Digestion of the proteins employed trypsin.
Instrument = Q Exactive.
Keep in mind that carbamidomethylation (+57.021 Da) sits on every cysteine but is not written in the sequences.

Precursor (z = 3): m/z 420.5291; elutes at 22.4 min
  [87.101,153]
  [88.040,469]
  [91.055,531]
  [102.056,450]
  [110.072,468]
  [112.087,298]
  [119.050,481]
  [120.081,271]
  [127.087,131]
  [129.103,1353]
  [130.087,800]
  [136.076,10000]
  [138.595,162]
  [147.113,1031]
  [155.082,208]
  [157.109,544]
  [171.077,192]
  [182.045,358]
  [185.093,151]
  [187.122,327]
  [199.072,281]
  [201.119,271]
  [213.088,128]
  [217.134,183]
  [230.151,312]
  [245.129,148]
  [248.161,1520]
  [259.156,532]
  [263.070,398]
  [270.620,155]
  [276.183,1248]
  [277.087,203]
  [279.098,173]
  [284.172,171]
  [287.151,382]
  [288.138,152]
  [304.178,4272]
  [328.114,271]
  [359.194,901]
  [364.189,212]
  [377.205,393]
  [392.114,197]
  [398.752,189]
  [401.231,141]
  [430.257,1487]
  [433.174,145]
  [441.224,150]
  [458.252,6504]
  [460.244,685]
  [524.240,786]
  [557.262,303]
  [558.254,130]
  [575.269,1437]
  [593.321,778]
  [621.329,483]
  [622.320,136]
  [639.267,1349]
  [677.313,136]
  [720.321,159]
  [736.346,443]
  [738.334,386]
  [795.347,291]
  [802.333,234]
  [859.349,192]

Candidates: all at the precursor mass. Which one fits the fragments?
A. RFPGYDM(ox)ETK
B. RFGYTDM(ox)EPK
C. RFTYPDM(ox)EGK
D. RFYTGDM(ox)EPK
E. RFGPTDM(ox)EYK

Option A: RFPGYDM(ox)ETK. Matched b and y fragment ions: 12 for A, 2 for B, 2 for C, 2 for D and 4 for E.

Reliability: 99%
Fragment annotation:
136.076  Imm-Y
458.252  b4
304.178  b2
248.161  y2
430.257  a4
575.269  y5-CH4SO
129.103  y1-H2O
639.267  y5
276.183  a2
147.113  y1
359.194  y3-H2O
130.087  y1-NH3
524.240  y4
460.244  y4-CH4SO
88.040  Imm-D
102.056  Imm-E
736.346  b6
263.070  internal DM(ox)
377.205  y3
738.334  y6-CH4SO
287.151  b2-NH3
230.151  y2-H2O
112.087  Imm-R-NH3
120.081  Imm-F
201.119  b3^2
802.333  y6
155.082  internal PG
277.087  internal M(ox)E
392.114  internal DM(ox)E
859.349  y7
217.134  internal FP-CO
279.098  internal YD
441.224  b4-NH3
245.129  internal FP
433.174  internal PGYD
401.231  b3
127.087  internal PG-CO